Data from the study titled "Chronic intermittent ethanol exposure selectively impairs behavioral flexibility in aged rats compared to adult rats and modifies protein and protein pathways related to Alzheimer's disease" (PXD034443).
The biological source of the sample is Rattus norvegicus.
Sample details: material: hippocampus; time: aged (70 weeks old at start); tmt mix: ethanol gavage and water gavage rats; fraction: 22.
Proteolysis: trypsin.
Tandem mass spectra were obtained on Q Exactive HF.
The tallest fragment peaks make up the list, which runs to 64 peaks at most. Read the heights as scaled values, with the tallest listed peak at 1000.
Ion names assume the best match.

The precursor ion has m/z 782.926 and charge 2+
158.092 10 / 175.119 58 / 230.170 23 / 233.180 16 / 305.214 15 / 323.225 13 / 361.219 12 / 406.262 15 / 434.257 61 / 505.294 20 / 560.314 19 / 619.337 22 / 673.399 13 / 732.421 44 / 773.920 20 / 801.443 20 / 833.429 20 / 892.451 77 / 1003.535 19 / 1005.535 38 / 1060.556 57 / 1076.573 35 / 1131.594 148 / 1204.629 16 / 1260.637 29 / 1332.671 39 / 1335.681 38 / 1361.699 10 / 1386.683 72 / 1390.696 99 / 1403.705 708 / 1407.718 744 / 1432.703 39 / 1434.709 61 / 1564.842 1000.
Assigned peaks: y1 +R (175.119) | y3 +SV (361.219) | y5 +AQ (560.314) | y6 +I (673.399) | y7 +C[Carbamidomethyl] (833.429) | y9 +GL (1003.535) | y10 +G (1060.556) | y11 +A (1131.594) | b1 +[TMTpro]-E (434.257) | b2 +A (505.294) | b4 +GG (619.337) | b5 +L (732.421) | b6 +C[Carbamidomethyl] (892.451) | b7 +I (1005.535) | b8 +A (1076.573) | b9 +Q (1204.629) | y1-NH3 (158.092) | a1 (406.262) | p-H2O++ (773.920) | p (1564.842) | whole tag (305.214)
Hits:
  [TMTpro]-EAGGLC[Carbamidomethyl]IAQSVR (prob. 99%)
Formula: C59[13C]7H114N18[15N]2O21S
Theoretical neutral mass: 1563.8364 Da
Intensity explained: 47%
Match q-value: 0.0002
Measured neutral mass: 1563.837 Da